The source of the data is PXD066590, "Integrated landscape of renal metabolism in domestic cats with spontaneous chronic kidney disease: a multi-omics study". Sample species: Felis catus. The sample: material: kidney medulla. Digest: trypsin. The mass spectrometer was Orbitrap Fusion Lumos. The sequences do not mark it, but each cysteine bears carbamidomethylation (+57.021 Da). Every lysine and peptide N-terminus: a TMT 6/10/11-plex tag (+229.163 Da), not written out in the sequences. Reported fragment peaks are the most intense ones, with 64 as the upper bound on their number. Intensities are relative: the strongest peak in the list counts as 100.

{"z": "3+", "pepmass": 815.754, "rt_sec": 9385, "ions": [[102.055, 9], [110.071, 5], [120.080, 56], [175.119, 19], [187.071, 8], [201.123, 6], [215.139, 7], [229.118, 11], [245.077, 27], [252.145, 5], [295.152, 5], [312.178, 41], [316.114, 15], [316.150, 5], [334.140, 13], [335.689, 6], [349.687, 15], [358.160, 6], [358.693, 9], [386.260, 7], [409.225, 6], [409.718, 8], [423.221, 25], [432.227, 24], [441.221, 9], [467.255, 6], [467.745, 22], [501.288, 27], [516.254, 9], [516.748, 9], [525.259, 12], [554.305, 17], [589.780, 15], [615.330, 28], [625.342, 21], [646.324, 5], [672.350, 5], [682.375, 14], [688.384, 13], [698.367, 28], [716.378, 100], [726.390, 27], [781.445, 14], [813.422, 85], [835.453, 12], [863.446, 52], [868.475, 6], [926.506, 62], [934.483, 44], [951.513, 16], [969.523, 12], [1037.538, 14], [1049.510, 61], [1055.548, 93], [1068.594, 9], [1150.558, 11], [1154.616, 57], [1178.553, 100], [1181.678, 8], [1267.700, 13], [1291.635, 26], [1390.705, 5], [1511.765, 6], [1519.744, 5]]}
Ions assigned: nothing assigned
Proposed sequence: no reliable match